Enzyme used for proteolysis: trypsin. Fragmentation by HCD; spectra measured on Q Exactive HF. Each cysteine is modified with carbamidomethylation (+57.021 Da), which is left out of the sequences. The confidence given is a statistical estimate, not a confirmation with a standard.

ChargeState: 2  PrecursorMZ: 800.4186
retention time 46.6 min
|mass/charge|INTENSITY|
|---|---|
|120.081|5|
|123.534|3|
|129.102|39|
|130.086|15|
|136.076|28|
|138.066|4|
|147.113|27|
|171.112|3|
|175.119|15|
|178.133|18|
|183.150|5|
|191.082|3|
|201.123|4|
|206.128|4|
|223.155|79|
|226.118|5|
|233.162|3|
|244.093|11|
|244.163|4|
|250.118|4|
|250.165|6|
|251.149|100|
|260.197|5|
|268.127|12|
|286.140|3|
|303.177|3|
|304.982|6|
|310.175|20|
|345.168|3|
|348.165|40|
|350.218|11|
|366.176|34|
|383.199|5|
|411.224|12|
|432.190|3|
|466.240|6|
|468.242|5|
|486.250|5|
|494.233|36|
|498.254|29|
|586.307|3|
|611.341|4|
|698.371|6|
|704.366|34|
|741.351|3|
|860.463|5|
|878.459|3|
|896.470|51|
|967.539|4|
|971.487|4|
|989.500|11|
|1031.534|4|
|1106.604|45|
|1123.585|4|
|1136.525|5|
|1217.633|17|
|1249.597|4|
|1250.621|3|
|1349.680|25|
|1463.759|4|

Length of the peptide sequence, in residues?
14 residues in total.

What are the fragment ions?
y_1+ = 147.113, y_2+ = 310.175, y_3+ = 411.224, y_4+ = 498.254, y_5+ = 611.341, y_6+ = 698.371, y_8+ = 896.470, y_10+ = 1106.604, y_12+ = 1349.680, b_2+ = 251.149, b_3+ = 366.176, b_4+ = 494.233, b_6+ = 704.366, b_9+ = 989.500, y_1-H2O+ = 129.102, y_1-NH3+ = 130.086, y_8-H2O+ = 878.459, y_11-NH3+ = 1217.633, b_3-H2O+ = 348.165, b_9-H2O+ = 971.487, b_9-H2O++ = 486.250, b_11-H2O++ = 586.307, a_2+ = 223.155, a_4+ = 466.240, internal SI = 201.123, internal QP = 226.118, internal DQ = 244.093, internal PTS-H2O = 268.127, internal PTS = 286.140, Y immonium = 136.076

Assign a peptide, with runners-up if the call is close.
HLDQPLPTSISTYK, probability 99%

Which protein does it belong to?
DNA repair protein complementing XP-C cells homolog (Xpc, P51612), residues 622 to 635.

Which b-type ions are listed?
b2, b3, b4, b6 and b9.